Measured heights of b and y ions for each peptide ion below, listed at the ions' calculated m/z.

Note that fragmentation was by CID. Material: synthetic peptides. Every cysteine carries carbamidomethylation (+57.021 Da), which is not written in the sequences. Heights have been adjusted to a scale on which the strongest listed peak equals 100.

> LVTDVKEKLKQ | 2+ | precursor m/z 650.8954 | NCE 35
213.160	4	b2+
275.171	5	y2+
314.207	2	b3+
387.248	2	y6++
388.255	3	y3+
429.234	8	b4+
436.782	9	y7++
494.295	3	y8++
513.813	2	b9++
516.350	7	y4+
528.303	6	b5+
544.819	43	y9++
577.861	100	b10++
594.353	8	y10++
656.398	1	b6+
773.488	17	y6+
785.440	7	b7+
872.556	11	y7+
913.535	9	b8+
987.583	5	y8+
1026.619	21	b9+
1088.631	15	y9+
1154.714	10	b10+

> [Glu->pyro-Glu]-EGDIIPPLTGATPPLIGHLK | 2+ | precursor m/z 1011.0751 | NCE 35
397.256	4	y3+
454.277	2	y4+
510.256	2	b5+
756.451	100	y15++
812.993	2	y16++
874.551	12	y8+
975.599	3	y9+
1046.636	1	y10+
1103.657	7	y11+
1204.705	6	y12+
1414.842	2	y14+
1511.894	19	y15+

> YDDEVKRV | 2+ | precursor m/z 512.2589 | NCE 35
251.179	13	y4++
274.187	15	y2+
279.098	14	b2+
315.700	5	y5++
373.214	100	y6++
375.669	1	b6++
394.124	16	b3+
402.282	33	y3+
430.727	40	y7++
453.719	16	b7++
501.351	32	y4+
523.167	8	b4+
622.235	4	b5+
630.393	24	y5+
745.420	40	y6+
860.447	12	y7+

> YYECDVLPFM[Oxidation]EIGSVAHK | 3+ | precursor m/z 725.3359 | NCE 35
299.669	4	y6++
327.134	9	b2+
355.209	1	y3+
456.177	4	b3+
494.250	2	y9++
541.309	1	y5+
567.784	2	y10++
598.331	7	y6+
616.207	50	b4+
672.853	30	y12++
711.415	3	y7+
779.900	16	y14++
830.303	6	b6+
840.457	2	y8+
859.916	39	y15++
924.437	100	y16++
943.387	9	b7+
987.493	2	y9+
1005.969	9	y17++
1014.448	2	b17++
1231.614	6	y11+